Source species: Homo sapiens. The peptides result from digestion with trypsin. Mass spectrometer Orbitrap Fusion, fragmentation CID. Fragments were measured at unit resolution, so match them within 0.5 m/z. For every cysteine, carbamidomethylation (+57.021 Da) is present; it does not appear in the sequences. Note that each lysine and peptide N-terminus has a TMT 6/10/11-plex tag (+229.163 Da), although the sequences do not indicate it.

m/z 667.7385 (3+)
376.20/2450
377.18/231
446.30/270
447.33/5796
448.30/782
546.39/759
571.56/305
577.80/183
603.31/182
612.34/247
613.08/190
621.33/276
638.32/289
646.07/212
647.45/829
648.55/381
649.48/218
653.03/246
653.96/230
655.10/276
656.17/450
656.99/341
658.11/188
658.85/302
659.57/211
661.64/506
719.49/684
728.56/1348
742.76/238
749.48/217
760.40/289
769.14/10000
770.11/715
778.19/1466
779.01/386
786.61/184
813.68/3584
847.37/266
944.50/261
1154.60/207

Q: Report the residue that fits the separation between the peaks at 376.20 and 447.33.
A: They sit 71.13 apart, and that matches alanine (A) (residue mass 71.04).

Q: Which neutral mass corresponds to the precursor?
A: The m/z less the proton mass (1.00728), all multiplied by 3, is 2000.194 Da.

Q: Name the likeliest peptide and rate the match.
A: EIVSQTGPISLTVAK (almost certain)

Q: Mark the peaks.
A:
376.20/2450 y1
377.18/231 y1+i
446.30/270 none
447.33/5796 y2
448.30/782 y2+i
546.39/759 y3
571.56/305 b3
577.80/183 none
603.31/182 none
612.34/247 none
613.08/190 none
621.33/276 b10^2
638.32/289 none
646.07/212 none
647.45/829 y4
648.55/381 y4+i
649.48/218 none
653.03/246 none
653.96/230 none
655.10/276 none
656.17/450 none
656.99/341 none
658.11/188 none
658.85/302 none
659.57/211 none
661.64/506 none
719.49/684 b12-H2O^2
728.56/1348 b12^2
742.76/238 none
749.48/217 none
760.40/289 y5
769.14/10000 b13-H2O^2
770.11/715 none
778.19/1466 b13^2
779.01/386 none
786.61/184 b5
813.68/3584 b14^2
847.37/266 none
944.50/261 b7
1154.60/207 b9